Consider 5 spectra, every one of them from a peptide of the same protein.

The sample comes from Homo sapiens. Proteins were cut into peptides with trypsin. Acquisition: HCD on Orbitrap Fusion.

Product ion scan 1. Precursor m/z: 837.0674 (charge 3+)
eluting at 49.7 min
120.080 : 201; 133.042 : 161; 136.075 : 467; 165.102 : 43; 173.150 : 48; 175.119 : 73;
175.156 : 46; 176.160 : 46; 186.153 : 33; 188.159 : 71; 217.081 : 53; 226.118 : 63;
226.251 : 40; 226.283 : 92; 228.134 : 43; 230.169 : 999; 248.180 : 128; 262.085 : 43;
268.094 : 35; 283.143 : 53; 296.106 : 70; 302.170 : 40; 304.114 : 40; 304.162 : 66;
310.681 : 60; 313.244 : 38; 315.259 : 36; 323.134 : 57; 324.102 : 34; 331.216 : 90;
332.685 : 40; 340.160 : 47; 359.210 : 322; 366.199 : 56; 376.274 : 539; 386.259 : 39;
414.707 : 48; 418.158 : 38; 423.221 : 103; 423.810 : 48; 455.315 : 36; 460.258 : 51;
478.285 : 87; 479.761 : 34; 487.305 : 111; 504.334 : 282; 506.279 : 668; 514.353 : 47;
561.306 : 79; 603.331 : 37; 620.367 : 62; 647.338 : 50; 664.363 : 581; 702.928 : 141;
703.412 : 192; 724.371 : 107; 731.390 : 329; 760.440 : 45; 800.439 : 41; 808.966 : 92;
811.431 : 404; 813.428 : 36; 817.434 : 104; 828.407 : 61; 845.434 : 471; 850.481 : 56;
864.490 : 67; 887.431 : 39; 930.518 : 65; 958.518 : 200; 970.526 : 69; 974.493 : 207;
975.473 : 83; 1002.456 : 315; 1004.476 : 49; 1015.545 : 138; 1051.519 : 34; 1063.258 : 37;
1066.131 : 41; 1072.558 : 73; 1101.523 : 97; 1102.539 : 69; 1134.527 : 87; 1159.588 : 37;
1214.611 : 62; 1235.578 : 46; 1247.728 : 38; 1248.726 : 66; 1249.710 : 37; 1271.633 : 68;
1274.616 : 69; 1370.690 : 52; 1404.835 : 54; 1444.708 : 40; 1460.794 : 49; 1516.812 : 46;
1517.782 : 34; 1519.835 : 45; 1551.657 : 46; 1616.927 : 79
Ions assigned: 376.27 y1 +K(+229.16), 504.33 y2 +Q, 664.36 y3 +C(+57.02), 332.69 y3^2, 811.43 y4 +F, 974.49 y5 +Y, 1134.53 y6 +C(+57.02), 1235.58 y7 +T, 1551.66 y11, 1002.46 y15^2, 359.21 b1 +(+229.16)-E, 506.28 b2 +F, 603.33 b3 +P, 731.39 b4 +Q, 845.43 b5 +N, 958.52 b6 +L, 1015.55 b7 +G, 1072.56 b8 +G, 1159.59 b9 +S, 1274.62 b10 +D, 487.31 y2-NH3, 647.34 y3-NH3, 828.41 b5-NH3, 331.22 a1, 478.29 a2, 817.43 a5, 930.52 a6, 217.08 internal DT, 226.12 internal PQ, 228.13 internal NL, 262.09 internal TC(+57.02), 296.11 internal C(+57.02)Y-CO, 304.11 internal SDT, 324.10 internal C(+57.02)Y, 340.16 internal PQN, 120.08 imm. F, 133.04 imm. C(cam), 136.08 imm. Y, 230.17 cleaved tag
Match: (+229.16)-EFPQNLGGSDTC(+57.02)YFC(+57.02)QK(+229.16)
Match confidence: 99%
Other contenders: n/a

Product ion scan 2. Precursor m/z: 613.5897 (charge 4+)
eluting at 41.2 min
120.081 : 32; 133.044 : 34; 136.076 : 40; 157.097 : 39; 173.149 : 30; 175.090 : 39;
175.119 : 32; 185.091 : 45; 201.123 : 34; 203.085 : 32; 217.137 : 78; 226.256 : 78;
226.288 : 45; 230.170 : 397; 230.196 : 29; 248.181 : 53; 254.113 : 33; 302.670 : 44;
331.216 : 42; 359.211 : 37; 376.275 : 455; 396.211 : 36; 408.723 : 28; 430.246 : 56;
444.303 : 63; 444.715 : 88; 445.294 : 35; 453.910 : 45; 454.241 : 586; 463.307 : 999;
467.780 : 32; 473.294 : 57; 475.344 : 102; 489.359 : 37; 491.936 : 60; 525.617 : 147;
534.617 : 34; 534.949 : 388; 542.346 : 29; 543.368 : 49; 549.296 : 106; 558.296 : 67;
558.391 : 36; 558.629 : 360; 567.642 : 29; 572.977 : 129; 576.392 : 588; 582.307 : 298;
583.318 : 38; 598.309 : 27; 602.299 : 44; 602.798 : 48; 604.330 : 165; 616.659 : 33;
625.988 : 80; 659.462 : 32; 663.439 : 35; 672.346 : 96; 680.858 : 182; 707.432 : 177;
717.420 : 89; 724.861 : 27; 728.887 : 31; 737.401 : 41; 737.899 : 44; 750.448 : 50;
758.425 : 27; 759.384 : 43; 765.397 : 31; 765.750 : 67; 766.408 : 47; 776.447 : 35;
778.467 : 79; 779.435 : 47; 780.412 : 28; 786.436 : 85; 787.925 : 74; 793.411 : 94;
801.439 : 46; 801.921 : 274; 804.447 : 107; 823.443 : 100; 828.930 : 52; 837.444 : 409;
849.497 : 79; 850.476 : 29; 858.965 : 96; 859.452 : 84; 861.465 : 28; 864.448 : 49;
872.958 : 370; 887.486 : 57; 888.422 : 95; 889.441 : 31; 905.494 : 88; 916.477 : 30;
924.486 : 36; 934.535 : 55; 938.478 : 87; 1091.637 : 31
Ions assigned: 376.28 y1 +K(+229.16), 463.31 y2 +S, 576.39 y3 +L, 707.43 y4 +M, 778.47 y5 +A, 849.50 y6 +A, 1091.64 y8 +LE, 359.21 b1 +(+229.16)-E, 888.42 b5, 444.72 b5^2, 680.86 b7^2 +K(+229.16)D, 454.24 b7^3, 737.40 b8^2 +L, 491.94 b8^3, 801.92 b9^2 +E, 534.95 b9^3, 837.44 b10^2 +A, 558.63 b10^3, 872.96 b11^2 +A, 582.31 b11^3, 938.48 b12^2 +M, 625.99 b12^3, 445.29 y2-H2O, 672.35 b7-NH3^2, 728.89 b8-NH3^2, 793.41 b9-NH3^2, 828.93 b10-NH3^2, 864.45 b11-NH3^2, 331.22 a1, 175.09 internal AM-CO, 201.12 internal LS, 203.09 internal AM, 473.29 internal DK(+229.16), 230.17 cleaved tag, 737.90 b8^2 13C
Match: (+229.16)-EREEDK(+229.16)DLEAAMLSK(+229.16)
Match confidence: 99%
Other contenders: n/a

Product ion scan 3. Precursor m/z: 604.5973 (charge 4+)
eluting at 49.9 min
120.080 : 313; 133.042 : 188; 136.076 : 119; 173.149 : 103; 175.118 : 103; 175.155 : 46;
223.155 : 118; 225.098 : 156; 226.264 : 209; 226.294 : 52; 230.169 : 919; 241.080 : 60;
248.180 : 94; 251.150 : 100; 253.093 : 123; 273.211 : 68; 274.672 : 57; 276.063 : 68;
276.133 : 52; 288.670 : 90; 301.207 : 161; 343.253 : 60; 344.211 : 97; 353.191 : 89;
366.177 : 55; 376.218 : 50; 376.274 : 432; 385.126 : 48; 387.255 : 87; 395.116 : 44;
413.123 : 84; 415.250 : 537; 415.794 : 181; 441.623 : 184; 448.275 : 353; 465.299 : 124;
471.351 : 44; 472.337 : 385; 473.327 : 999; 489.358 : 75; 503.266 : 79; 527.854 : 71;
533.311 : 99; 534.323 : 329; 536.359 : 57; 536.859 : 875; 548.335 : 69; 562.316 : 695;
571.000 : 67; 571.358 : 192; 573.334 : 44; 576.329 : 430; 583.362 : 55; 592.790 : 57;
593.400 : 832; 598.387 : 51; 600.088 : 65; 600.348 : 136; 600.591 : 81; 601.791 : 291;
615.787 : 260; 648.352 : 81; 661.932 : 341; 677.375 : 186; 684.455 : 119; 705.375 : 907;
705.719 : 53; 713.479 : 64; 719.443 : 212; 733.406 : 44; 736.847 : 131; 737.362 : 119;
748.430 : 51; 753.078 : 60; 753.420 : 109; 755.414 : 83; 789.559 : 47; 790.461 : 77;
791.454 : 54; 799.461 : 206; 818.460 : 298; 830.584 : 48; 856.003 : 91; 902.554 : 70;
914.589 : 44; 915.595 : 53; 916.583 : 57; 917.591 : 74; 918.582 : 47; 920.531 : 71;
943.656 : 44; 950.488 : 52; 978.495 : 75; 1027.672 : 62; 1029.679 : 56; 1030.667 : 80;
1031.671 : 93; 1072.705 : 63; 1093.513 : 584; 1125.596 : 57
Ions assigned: 376.27 y1 +K(+229.16), 473.33 y2 +P, 830.58 y3 +K(+229.16), 415.79 y3^2, 943.66 y4 +L, 472.34 y4^2, 1072.71 y5 +E, 536.86 y5^2, 593.40 y6^2 +L, 661.93 y7^2 +H, 441.62 y7^3, 719.44 y8^2 +D, 799.46 y9^2 +C(+57.02), 533.31 y9^3, 856.00 y10^2 +L, 571.00 y10^3, 920.53 y11^2 +E, 705.72 y13^3 +FQ, 301.21 b1 +(+229.16)-A, 448.28 b2 +F, 576.33 b3 +Q, 705.38 b4 +E, 818.46 b5 +L, 978.50 b6 +C(+57.02), 1093.51 b7 +D, 615.79 b8^2 +H, 736.85 b10^2 +LE, 648.35 b12^3 +LK(+229.16), 527.85 y5-H2O^2, 790.46 y9-H2O^2, 273.21 a1, 548.34 a3, 677.38 a4, 950.49 a6, 600.09 prec-H2O^4, 600.35 prec-NH3^4, 223.16 internal HL-CO, 225.10 internal DH-CO, 251.15 internal HL, 253.09 internal DH, 276.06 internal C(+57.02)D, 276.13 internal FQ, 366.18 internal DHL, 413.12 internal C(+57.02)DH, 471.35 internal LK(+229.16), 120.08 imm. F, 133.04 imm. C(cam), 230.17 cleaved tag
Match: (+229.16)-AFQELC(+57.02)DHLELK(+229.16)PK(+229.16)
Match confidence: 99%
Other contenders: n/a

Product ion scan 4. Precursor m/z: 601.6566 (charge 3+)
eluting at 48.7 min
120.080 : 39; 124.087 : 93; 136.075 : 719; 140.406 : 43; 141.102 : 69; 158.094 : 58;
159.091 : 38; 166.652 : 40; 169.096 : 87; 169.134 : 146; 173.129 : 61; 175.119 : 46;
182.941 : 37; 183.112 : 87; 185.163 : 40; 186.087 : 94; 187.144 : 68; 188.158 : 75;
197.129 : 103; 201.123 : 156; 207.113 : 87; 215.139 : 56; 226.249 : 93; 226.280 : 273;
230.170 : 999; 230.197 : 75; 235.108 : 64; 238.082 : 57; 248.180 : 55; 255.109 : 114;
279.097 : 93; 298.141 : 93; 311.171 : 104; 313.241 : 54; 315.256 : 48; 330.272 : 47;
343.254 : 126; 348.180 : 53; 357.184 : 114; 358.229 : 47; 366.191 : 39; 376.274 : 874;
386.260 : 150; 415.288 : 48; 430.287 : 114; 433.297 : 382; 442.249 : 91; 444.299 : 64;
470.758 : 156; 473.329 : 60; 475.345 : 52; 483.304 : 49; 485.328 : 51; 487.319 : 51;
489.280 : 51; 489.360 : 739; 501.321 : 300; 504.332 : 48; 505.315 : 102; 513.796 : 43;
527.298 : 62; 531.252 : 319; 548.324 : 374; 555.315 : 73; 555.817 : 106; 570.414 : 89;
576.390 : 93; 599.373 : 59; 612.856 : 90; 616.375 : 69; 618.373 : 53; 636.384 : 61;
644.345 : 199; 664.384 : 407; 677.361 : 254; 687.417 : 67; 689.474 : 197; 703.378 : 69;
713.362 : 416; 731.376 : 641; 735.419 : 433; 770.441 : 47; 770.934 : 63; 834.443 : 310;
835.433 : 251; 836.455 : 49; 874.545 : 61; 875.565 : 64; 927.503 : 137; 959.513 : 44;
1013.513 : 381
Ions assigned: 376.27 y1 +K(+229.16), 433.30 y2 +G, 548.32 y3 +D, 677.36 y4 +E, 343.25 b1 +(+229.16)-L, 430.29 b2 +S, 501.32 b3 +A, 664.38 b4 +Y, 735.42 b5 +A, 1013.51 b7 +YD, 415.29 y2-H2O, 483.30 b3-H2O, 315.26 a1, 473.33 a3, 136.08 imm. Y, 230.17 cleaved tag
Match: (+229.16)-LSAYAYDIEDGK(+229.16)
Match confidence: 99%
Other contenders: n/a

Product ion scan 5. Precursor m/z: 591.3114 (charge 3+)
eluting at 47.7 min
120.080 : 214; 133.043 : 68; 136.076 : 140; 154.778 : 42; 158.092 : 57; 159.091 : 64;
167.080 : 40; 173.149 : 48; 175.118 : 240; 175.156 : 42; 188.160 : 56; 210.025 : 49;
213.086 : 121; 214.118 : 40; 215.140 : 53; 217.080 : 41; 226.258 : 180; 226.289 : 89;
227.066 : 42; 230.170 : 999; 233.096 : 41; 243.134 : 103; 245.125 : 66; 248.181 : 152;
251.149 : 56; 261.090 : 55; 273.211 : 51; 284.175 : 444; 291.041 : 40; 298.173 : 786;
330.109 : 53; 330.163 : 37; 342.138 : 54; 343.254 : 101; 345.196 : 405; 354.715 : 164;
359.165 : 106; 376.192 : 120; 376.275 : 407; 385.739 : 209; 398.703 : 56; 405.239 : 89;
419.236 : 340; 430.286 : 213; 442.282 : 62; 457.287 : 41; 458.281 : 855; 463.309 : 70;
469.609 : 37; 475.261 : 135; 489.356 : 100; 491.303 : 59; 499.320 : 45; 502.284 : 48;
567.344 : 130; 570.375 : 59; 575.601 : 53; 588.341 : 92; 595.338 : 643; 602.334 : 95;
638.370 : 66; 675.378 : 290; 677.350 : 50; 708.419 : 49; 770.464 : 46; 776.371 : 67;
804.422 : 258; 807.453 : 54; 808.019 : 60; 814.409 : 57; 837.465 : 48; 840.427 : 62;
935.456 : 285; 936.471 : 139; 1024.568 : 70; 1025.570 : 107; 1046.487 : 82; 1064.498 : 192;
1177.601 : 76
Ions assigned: 175.12 y1 +R, 376.19 y3 +NS, 475.26 y4 +V, 588.34 y5 +L, 675.38 y6 +S, 804.42 y7 +E, 935.46 y8 +M, 1064.50 y9 +E, 345.20 b1 +(+229.16)-D, 458.28 b2 +I, 595.34 b3 +H, 298.17 b3^2, 708.42 b4 +L, 354.72 b4^2, 837.47 b5 +E, 419.24 b5^2, 158.09 y1-NH3, 245.13 y2-NH3, 359.17 y3-NH3, 1046.49 y9-H2O, 430.29 a2, 567.34 a3, 214.12 internal VN, 215.14 internal LE-CO, 217.08 internal ES, 233.10 internal EM-CO, 243.13 internal LE, 251.15 internal IH, 261.09 internal EM, 330.16 internal ESL, 230.17 cleaved tag
Match: (+229.16)-DIHLEMESLVNSR
Match confidence: 99%
Other contenders: n/a

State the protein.
[F-actin]-monooxygenase MICAL3 (MICAL3, Q7RTP6).